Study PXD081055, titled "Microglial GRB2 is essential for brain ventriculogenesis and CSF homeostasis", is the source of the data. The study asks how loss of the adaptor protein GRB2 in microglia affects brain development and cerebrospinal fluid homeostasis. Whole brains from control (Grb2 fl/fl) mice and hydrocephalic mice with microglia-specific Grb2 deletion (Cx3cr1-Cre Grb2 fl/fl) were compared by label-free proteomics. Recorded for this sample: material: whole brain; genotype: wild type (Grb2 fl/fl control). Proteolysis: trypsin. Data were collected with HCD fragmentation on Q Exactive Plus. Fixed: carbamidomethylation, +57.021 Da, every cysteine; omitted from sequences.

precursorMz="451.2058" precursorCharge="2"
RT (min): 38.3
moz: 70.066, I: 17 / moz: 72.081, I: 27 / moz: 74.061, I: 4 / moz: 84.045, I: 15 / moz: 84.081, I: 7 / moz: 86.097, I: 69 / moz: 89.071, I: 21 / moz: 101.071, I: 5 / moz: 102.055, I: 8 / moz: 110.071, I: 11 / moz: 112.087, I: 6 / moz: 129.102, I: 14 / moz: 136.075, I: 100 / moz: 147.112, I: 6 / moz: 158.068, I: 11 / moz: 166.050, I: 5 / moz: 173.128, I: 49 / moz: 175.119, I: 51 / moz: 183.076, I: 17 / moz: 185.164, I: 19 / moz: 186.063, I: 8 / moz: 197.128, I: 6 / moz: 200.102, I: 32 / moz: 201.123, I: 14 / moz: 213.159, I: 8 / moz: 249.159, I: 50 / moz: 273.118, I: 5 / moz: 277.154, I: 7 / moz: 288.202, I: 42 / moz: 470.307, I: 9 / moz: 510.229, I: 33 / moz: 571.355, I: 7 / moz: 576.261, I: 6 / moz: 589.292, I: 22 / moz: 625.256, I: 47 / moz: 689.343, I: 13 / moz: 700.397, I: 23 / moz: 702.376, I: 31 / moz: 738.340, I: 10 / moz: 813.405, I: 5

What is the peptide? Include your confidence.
{"YLDGYDR": "95%"}

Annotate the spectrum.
{"y1": 175.119, "y4": 510.229, "y5": 625.256, "y6": 738.340, "b2": 277.154, "y2-NH3": 273.118, "a2": 249.159, "L/I immonium": 86.097, "R-NH3 immonium": 112.087, "Y immonium": 136.075}

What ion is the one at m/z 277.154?
For m/z 277.154, the assignment is b2: the first 2 residues (YL), charge 1+.

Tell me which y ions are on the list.
y1, y4, y5 and y6.

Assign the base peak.
m/z 136.075 is due to Y immonium, that is, the immonium ion of tyrosine.

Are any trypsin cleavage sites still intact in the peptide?
Count: 0.